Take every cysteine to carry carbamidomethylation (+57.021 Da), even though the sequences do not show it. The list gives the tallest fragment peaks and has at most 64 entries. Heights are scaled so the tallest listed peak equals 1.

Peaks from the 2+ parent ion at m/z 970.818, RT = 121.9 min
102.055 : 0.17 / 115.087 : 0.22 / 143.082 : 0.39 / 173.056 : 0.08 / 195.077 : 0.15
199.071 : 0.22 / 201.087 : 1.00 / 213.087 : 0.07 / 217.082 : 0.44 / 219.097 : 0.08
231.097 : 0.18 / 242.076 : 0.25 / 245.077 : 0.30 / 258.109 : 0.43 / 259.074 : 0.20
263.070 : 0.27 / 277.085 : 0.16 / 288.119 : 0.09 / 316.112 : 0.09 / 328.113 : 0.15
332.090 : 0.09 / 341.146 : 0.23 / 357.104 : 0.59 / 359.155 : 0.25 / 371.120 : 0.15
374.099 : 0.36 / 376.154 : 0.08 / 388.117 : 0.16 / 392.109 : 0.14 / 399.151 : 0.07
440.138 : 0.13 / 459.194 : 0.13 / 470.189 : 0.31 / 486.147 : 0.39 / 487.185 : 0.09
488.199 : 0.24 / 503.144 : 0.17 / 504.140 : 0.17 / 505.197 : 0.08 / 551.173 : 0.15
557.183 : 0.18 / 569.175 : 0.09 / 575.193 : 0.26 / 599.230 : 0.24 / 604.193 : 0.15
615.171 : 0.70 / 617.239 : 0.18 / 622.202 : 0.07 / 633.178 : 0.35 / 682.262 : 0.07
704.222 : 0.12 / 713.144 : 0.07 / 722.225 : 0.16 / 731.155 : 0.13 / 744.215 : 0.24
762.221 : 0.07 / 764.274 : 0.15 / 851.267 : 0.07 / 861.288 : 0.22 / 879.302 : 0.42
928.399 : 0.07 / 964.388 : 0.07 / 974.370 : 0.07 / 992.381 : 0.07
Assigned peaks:
102.055  immonium E
115.087  a2+
143.082  b2+
201.087  y2-H2O+
219.097  y2+
258.109  b3+
288.119  internal ADT
316.112  y3-H2O+
341.146  b4-H2O+
359.155  b4+
374.099  internal EM[Oxidation]D-H2O
376.154  internal M[Oxidation]DI
392.109  internal EM[Oxidation]D
470.189  b5-H2O+
488.199  b5+
505.197  internal EM[Oxidation]DI
575.193  y6-H3PO4+
599.230  b6-H2O+
617.239  b6+
722.225  y7-H3PO4+
764.274  b7+
851.267  y8-H3PO4+
861.288  b8-H2O+
879.302  b8+
964.388  a9+
974.370  b9-H2O+
992.381  b9+
Best candidate: AADTEEM[Oxidation]DIEM[Oxidation]DS[Phospho]GDEA (99%)
Molecular formula: C70H110N17O41PS2 | Bond coverage: 9 of 16 | From protein: Methyl-CpG-binding domain protein 2 (MBD2, Q9UBB5) | Position in protein: 395-411 | Taxon: Homo sapiens | Observed mass: 1939.621 Da | Order not shown by the fragments: E10-D15, E16-A17

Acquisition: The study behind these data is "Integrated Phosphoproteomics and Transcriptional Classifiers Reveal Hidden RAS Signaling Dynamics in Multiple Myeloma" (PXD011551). The biological material was derived from Homo sapiens. Conditions of this sample: health: multiple myeloma; strain: AMO-1; extract: phosphopeptide enrichment (Fe3+-IMAC). The sample was digested using trypsin. The spectra come from Q Exactive Plus, and fragmentation was by HCD.